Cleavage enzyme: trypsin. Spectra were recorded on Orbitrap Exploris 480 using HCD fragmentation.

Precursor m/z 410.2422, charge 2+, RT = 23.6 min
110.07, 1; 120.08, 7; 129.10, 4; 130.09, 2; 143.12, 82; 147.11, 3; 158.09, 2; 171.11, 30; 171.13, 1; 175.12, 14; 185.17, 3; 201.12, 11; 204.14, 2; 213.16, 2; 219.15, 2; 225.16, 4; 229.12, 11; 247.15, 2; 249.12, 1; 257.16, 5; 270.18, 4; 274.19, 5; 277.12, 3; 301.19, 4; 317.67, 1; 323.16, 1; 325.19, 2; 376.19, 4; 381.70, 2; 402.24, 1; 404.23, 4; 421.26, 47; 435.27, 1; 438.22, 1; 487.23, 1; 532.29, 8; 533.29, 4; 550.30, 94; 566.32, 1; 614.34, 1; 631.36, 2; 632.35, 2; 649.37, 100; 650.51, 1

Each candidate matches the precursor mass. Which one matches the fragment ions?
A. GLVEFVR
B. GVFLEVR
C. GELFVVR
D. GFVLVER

It's A: GLVEFVR. Count of matched b and y ions: 8 for A, 2 for B, 2 for C and 1 for D.

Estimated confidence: very likely
Peak annotations:
- imm(F), 120.08
- a2, 143.12
- y1-NH3, 158.09
- b2, 171.11
- y1, 175.12
- internal LV-CO, 185.17
- internal VE-CO, 201.12
- internal LV, 213.16
- internal FV-CO, 219.15
- internal VE, 229.12
- internal FV, 247.15
- internal EF-CO, 249.12
- y2-NH3, 257.16
- b3, 270.18
- y2, 274.19
- internal EF, 277.12
- y5++, 325.19
- internal VEF, 376.19
- y3-NH3, 404.23
- y3, 421.26
- y4-H2O, 532.29
- y4, 550.30
- y5-H2O, 631.36
- y5-NH3, 632.35
- y5, 649.37